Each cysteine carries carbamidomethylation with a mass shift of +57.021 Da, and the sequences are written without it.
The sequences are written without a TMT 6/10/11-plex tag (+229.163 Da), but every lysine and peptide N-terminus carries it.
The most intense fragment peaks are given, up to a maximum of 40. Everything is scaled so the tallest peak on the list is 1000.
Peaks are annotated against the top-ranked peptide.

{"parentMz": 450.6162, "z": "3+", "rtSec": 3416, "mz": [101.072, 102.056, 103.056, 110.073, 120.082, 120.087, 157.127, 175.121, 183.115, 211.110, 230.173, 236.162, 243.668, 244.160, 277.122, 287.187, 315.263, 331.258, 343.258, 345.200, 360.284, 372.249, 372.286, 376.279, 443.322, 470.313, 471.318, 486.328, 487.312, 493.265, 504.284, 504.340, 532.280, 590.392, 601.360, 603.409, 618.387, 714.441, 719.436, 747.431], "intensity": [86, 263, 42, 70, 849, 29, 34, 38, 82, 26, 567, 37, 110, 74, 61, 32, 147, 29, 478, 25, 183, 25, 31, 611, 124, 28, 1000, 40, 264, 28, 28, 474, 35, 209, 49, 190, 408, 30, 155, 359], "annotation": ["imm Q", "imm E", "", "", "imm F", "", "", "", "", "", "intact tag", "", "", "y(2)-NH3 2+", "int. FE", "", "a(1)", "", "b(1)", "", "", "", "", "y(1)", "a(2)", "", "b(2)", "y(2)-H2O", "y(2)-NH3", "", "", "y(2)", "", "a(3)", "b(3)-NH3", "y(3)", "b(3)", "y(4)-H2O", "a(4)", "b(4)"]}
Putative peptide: LQFEVQK
Conf.: almost certain
Mods: only the fixed ones | Error: +10.9 ppm | Matched intensity: 88% | Cleavages seen: 6 of 6 | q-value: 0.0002 | From protein: Titin (Ttn, A2ASS6) | Protein positions: 1963-1969 | Precursor neutral mass: 1348.827 Da | Order taken from the database: none

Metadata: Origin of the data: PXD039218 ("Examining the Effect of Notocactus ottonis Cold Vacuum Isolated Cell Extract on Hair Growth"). Experimental condition: organism: Mus musculus; material: skin; treatment: vehicle (propylene glycol, ethanol, water); time: 1 week; fraction: 4. Cleaved with trypsin. The measurements used Q Exactive as the mass spectrometer and HCD for fragmentation.